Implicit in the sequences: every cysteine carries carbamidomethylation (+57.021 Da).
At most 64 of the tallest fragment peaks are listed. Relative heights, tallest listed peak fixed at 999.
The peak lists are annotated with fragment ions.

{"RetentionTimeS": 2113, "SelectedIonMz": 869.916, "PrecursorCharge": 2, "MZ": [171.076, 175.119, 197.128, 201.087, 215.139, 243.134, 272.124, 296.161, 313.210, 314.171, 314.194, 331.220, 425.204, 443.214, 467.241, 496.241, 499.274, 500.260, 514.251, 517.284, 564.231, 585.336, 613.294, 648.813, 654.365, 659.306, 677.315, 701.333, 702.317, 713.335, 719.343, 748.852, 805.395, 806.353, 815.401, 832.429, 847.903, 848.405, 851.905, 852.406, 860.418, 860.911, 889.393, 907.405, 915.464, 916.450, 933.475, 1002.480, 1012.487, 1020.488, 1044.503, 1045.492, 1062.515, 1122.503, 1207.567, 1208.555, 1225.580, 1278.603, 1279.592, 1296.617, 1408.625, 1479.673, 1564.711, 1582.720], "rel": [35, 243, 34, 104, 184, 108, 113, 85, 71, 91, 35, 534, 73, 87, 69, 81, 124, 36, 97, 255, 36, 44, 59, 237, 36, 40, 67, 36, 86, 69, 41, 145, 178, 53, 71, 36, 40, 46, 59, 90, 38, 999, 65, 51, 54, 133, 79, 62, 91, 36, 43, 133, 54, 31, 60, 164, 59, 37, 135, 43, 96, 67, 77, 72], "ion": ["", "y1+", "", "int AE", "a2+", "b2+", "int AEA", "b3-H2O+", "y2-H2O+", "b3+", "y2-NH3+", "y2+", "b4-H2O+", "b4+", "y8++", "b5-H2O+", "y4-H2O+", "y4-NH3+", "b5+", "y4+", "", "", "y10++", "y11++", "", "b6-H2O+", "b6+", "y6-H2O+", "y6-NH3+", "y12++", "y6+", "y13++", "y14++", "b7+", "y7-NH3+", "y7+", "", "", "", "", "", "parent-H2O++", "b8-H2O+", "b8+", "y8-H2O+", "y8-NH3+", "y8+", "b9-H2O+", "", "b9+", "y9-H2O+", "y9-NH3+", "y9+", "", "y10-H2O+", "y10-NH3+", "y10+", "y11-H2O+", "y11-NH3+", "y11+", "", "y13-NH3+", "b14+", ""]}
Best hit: EIAEAYETLSDAN[+0.9840]RR - 0.99
PTMs: deamidation on N13; Monoisotopic mass: 1737.8170 Da; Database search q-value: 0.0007; Species: Homo sapiens; Precursor neutral mass: 1737.817 Da

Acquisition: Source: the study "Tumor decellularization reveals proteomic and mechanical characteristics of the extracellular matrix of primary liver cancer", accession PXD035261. Origin (species): Homo sapiens. The study characterizes the extracellular matrix of primary liver cancers (hepatocellular carcinoma and cholangiocarcinoma) by decellularizing tumor and adjacent liver tissue and profiling the matrix proteome, alongside mechanical testing. Tumor and adjacent non-tumor matrix scaffolds from patients were analyzed by label-free proteomics, some with repeat injections. Proteins were digested with trypsin. Mass spectrometer Orbitrap Fusion Lumos, fragmentation HCD.